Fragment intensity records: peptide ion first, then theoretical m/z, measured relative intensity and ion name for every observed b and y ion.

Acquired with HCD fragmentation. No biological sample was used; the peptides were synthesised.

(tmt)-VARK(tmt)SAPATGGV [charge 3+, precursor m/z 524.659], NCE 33
118.086 40 y1
175.108 60 y2
232.129 20 y3
501.267 20 y6
536.356 20 b6^2
620.401 60 b8^2
670.924 60 b9^2
699.435 80 b10^2
727.946 100 b11^2

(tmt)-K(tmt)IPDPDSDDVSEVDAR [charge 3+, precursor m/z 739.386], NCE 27
175.119 1 y1
246.156 22 y2
294.218 1 b1^2
350.760 5 b2^2
456.800 100 b4^2
460.251 1 y4
562.839 10 b6^2
587.428 1 b1
652.784 1 y12^2
663.869 4 b8^2
676.326 2 y6
700.512 2 b2
721.382 9 b9^2
770.917 3 b10^2
775.394 4 y7
814.433 1 b11^2
878.954 4 b12^2
890.421 2 y8
912.592 3 b4
928.488 1 b13^2
986.002 20 b14^2
1021.520 1 b15^2
1092.480 5 y10
1304.560 29 y12
1516.640 2 y14

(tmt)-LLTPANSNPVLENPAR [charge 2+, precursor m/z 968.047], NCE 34
175.119 12 y1
343.209 14 y3
343.254 85 b1
456.338 87 b2
457.252 29 y4
557.386 100 b3
586.294 5 y5
689.857 4 y13^2
699.378 7 y6
725.476 6 b5
740.381 2 y14^2
839.519 5 b6
895.500 22 y8
926.551 5 b7
1009.543 5 y9
1040.594 14 b8
1096.575 6 y10
1210.617 6 y11
1236.715 4 b10
1281.655 4 y12
1349.799 5 b11
1378.707 71 y13
1478.842 6 b12
1479.755 21 y14
1592.839 17 y15

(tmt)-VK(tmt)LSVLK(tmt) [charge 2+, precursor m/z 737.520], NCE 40
329.239 31 b1
376.276 100 y1
443.810 17 b4^2
489.360 44 y2
493.344 9 b5^2
573.405 26 y6^2
588.428 12 y3
675.460 30 y4
686.497 55 b2
788.544 31 y5
799.581 35 b3
886.613 42 b4
985.681 46 b5
1098.765 24 b6
1145.802 24 y6

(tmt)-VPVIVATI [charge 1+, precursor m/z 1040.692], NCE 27
233.150 2 y2
304.187 1 y3
329.239 100 b1
403.255 2 y4
426.291 3 b2
516.339 2 y5
525.360 35 b3
638.444 75 b4
712.460 47 y7
737.512 86 b5
808.549 67 b6
909.597 45 b7

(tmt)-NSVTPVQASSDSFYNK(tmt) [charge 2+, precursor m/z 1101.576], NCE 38
344.213 45 b1
376.276 39 y1
431.245 100 b2
490.319 33 y2
530.314 75 b3
631.361 86 b4
653.382 30 y3
800.450 8 y4
827.482 17 b6
887.482 43 y5
955.541 16 b7
1089.541 16 y7
1176.573 17 y8
1247.611 18 y9
1315.669 12 b11
1375.669 10 y10
1571.790 19 y12

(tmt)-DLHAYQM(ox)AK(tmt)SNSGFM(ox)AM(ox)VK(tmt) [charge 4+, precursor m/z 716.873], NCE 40
298.174 95 b3^2
311.693 3 y3^2
333.692 64 b4^2
345.197 37 b1
347.212 1 y4^2
376.276 100 y1
415.224 19 b5^2
420.730 1 y5^2
458.281 57 b2
475.344 77 y2
479.253 34 b6^2
494.264 1 y6^2
511.615 6 b9^3
540.625 5 b10^3
552.771 11 b7^2
563.974 1 y11^3
578.640 7 b11^3
588.289 3 b8^2
595.340 55 b3
607.650 5 b12^3
622.380 20 y3
626.658 9 b13^3
666.377 50 b4
675.680 6 b14^3
693.417 21 y4
724.692 4 b15^3
733.705 1 y15^3
766.918 4 b9^2
810.434 2 b10^2
829.441 21 b5
840.452 5 y5
845.457 2 y11^2
867.456 5 b11^2
880.976 2 y12^2
910.972 3 b12^2
939.483 7 b13^2
954.493 3 y13^2
957.499 9 b6
987.521 2 y6
1013.017 4 b14^2
1131.574 2 y8

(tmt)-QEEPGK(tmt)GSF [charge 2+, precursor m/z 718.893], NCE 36
358.229 25 b1
411.240 2 y6^2
487.271 35 b2
564.327 13 b6^2
592.837 9 b7^2
616.314 66 b3
636.353 14 b8^2
667.398 8 y4
713.367 5 b4
724.419 8 y5
770.388 5 b5
821.472 100 y6
950.514 18 y7
1079.557 20 y8

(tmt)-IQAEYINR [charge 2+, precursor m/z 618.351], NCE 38
175.119 88 y1
289.162 13 y2
343.254 58 b1
402.246 7 y3
471.313 38 b2
542.350 27 b3
565.309 42 y4
671.393 100 b4
694.352 8 y5
765.389 18 y6
834.456 63 b5
893.448 37 y7
947.540 17 b6
1061.583 14 b7

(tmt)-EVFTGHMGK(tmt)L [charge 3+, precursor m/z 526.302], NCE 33
132.102 8 y1
339.215 1 y4^2
359.213 5 b1
407.744 26 y5^2
436.255 8 y6^2
450.742 75 b6^2
458.281 11 b2
486.779 3 y7^2
489.360 18 y2
516.263 13 b7^2
544.773 6 b8^2
546.381 100 y3
560.313 3 y8^2
605.350 13 b3
677.422 90 y4
706.397 16 b4
723.402 9 b9^2
763.419 90 b5
814.481 3 y5
871.502 2 y6
900.478 6 b6

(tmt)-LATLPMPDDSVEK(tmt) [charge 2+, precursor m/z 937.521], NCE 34
343.254 48 b1
376.276 43 y1
414.291 49 b2
505.318 23 y2
509.766 5 y7^2
515.339 100 b3
604.387 7 y3
623.813 3 y9^2
628.423 98 b4
680.355 1 y10^2
691.419 40 y4
725.476 4 b5
806.446 19 y5
856.516 16 b6
921.473 2 y6
1018.525 34 y7
1068.596 4 b8
1149.566 4 y8
1183.623 7 b9
1246.619 53 y9
1359.703 5 y10
1460.750 3 y11
1498.766 1 b12
1531.787 3 y12

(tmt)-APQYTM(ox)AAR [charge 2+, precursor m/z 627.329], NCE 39
175.119 38 y1
246.156 4 y2
301.207 100 b1
317.193 8 y3
398.260 2 b2
464.229 1 y4
477.229 5 y8^2
526.319 19 b3
565.276 1 y5
689.382 13 b4
728.340 3 y6
790.430 9 b5
856.398 1 y7
937.465 2 b6
953.451 13 y8
1008.502 2 b7
1079.539 2 b8

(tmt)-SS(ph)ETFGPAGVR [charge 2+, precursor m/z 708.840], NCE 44
175.119 100 y1
274.187 7 y2
317.202 32 b1
331.209 13 y3
402.246 3 y4
499.299 18 y5
556.320 22 y6
703.389 14 y7
804.436 19 y8
918.381 5 b6
933.479 7 y9

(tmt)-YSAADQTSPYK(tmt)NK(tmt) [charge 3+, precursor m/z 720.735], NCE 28
376.276 31 y1
393.234 36 b1
424.292 8 y3^2
480.266 34 b2
490.319 29 y2
551.303 35 b3
554.350 66 y5^2
597.866 24 y6^2
622.340 36 b4
648.390 11 y7^2
712.419 53 y8^2
737.367 100 b5
769.933 10 y9^2
805.451 12 y10^2
835.943 7 b11^2
840.970 11 y11^2
847.577 10 y3
865.425 32 b6
884.486 22 y12^2
892.965 5 b12^2
966.473 26 b7
1010.640 9 y4
1053.505 20 b8
1107.693 43 y5
1194.725 15 y6
1295.772 9 y7
1538.858 6 y9